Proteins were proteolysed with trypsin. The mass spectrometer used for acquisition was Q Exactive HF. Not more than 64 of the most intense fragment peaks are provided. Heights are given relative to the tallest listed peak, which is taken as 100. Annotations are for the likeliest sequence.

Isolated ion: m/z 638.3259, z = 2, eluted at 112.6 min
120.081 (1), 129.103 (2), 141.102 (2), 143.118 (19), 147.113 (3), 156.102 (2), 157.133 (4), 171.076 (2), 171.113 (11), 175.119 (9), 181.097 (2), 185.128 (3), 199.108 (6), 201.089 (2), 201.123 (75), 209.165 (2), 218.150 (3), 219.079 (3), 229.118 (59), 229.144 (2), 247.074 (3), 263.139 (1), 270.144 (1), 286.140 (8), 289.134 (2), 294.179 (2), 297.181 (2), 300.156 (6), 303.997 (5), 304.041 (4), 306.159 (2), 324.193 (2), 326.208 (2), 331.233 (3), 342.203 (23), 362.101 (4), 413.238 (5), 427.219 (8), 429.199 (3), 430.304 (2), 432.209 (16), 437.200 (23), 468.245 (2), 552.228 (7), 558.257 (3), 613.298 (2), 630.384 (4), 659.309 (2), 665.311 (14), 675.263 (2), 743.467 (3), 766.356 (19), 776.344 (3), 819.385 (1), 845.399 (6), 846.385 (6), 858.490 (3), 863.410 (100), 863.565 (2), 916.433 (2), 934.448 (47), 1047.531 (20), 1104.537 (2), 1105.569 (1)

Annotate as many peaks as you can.
  175.119 y1 +R
  306.159 y2 +M
  437.200 y3 +M
  552.228 y4 +D
  665.311 y5 +L
  766.356 y6 +T
  863.410 y7 +P
  432.209 y7 2+
  934.448 y8 +A
  1047.531 y9 +I
  229.118 b2 +DI
  342.203 b3 +I
  413.238 b4 +A
  289.134 y2-NH3
  845.399 y7-H2O
  846.385 y7-NH3
  916.433 y8-H2O
  324.193 b3-H2O
  201.123 a2
  157.133 IA-CO internal
  181.097 PT-H2O internal
  185.128 IA internal
  199.108 PT internal
  219.079 DM-CO internal
  247.074 DM internal
  270.144 APT internal
  427.219 PTLD internal
  558.257 PTLDM internal

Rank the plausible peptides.
DIIAPTLDMMR (99%)
Probable second peptide in the scan: GIDMDIAEVIAK, charge 2, m/z 637.84; its peaks: y1 147.113, b2 171.113, y2 218.150, b3 286.140, y3 331.233, y4 430.304, y6 630.384, y7 743.467, y8 858.490